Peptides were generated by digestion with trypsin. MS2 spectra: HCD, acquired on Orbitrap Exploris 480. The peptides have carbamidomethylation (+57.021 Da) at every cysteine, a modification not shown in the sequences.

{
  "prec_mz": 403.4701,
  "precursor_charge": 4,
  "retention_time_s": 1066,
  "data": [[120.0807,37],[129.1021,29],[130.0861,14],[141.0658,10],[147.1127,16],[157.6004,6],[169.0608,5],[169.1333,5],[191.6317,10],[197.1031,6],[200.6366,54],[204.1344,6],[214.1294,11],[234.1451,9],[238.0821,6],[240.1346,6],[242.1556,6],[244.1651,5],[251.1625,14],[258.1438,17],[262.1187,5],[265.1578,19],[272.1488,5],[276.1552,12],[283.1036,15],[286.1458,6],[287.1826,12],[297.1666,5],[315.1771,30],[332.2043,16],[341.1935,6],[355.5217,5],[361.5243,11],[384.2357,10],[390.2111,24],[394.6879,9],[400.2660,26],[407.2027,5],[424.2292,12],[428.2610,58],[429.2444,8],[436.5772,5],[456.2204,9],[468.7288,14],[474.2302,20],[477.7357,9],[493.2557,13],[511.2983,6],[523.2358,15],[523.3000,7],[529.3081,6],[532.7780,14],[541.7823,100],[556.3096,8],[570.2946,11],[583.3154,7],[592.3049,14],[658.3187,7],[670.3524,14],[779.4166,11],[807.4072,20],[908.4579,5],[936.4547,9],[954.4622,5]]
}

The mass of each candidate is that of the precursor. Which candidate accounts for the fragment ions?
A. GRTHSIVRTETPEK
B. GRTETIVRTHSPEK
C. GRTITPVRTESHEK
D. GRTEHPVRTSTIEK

C, peptide GRTITPVRTESHEK. b and y ions that find a matching peak: 4 for A, 4 for B, 12 for C and 4 for D.

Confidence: secure
Peaks accounted for: 129.1021 (y1-H2O) | 130.0861 (y1-NH3) | 147.1127 (y1) | 197.1031 (b2-NH3) | 214.1294 (b2) | 258.1438 (y2-H2O) | 265.1578 (b5²⁺) | 276.1552 (y2) | 287.1826 (a3) | 297.1666 (b3-H2O) | 315.1771 (b3) | 361.5243 (y9³⁺) | 400.2660 (a4) | 428.2610 (b4) | 474.2302 (RTES internal) | 493.2557 (y8²⁺) | 511.2983 (b5-H2O) | 529.3081 (b5) | 532.7780 (y9-H2O²⁺) | 541.7823 (y9²⁺) | 556.3096 (b10²⁺) | 583.3154 (PVRTE internal) | 592.3049 (y10²⁺) | 670.3524 (PVRTES internal)